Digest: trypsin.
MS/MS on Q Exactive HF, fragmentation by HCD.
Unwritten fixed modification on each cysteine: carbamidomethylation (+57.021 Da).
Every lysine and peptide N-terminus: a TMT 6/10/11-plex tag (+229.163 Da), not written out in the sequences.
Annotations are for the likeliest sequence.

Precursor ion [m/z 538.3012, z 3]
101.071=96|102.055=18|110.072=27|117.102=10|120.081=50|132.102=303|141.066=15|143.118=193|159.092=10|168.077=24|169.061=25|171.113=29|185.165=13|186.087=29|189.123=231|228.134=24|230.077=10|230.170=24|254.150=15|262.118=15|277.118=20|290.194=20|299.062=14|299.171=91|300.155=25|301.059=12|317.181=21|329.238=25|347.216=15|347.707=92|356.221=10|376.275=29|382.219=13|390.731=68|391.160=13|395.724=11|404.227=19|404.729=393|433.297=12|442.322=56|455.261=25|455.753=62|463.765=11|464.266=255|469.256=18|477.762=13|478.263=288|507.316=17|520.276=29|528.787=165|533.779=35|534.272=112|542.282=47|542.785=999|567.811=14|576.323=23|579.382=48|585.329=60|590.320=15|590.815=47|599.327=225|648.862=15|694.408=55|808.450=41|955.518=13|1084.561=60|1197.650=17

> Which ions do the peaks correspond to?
{"y1 +L": 132.102, "y2 +G": 189.123, "y3 +Q": 317.181, "b1 +V": 329.238, "b2 +L": 442.322, "b3 +H": 579.382, "b3 2+": 290.194, "b4 +D": 694.408, "b4 2+": 347.707, "b5 +N": 808.450, "b5 2+": 404.729, "b6 +F": 955.518, "b6 2+": 478.263, "b7 +E": 1084.561, "b7 2+": 542.785, "b8 +I": 1197.650, "b8 2+": 599.327, "b9 2+ +V": 648.862, "y2-H2O": 171.113, "y3-H2O": 299.171, "y3-NH3": 300.155, "b5-H2O 2+": 395.724, "b6-H2O 2+": 469.256, "b7-H2O 2+": 533.779, "b7-NH3 2+": 534.272, "b8-H2O 2+": 590.320, "b8-NH3 2+": 590.815, "internal-QG": 186.087, "internal-VQ": 228.134, "internal-DN": 230.077, "internal-NF": 262.118, "internal-FE": 277.118, "internal-NFE": 391.160, "immonium Q": 101.071, "immonium E": 102.055, "immonium H": 110.072, "immonium F": 120.081, "intact tag": 230.170}

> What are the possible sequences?
VLHDNFEIVQGL
Conf.: 99%

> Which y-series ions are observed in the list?
y1, y2 and y3.

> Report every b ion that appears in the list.
b1, b2, b3, b4, b5, b6, b7, b8 and b9.